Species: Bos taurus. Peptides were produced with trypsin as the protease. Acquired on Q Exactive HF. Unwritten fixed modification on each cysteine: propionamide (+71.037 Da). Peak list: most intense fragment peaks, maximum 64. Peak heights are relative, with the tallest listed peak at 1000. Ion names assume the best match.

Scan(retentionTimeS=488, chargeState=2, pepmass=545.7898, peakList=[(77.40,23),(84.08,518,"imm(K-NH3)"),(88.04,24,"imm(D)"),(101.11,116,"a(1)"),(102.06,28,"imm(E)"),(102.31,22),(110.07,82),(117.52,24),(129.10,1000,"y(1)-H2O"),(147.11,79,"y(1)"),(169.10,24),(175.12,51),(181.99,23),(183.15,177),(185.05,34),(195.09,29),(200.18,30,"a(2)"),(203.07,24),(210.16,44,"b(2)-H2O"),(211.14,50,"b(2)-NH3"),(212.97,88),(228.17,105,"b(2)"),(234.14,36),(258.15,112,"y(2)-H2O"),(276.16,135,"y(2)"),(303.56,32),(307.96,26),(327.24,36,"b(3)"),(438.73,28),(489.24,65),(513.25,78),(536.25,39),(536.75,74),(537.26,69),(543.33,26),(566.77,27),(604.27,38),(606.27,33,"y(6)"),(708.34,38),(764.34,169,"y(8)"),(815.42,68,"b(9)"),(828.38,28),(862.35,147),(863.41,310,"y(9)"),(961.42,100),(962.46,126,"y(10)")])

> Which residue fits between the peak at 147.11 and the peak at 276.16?
The step is 129.05; glutamate (E) has residue mass 129.04 and matches it.

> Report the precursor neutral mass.
(m/z − 1.00728) × 2 = 1089.565 Da.

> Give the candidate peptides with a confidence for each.
KVVGTAGSDEK - 99%

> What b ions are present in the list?
b2, b3 and b9.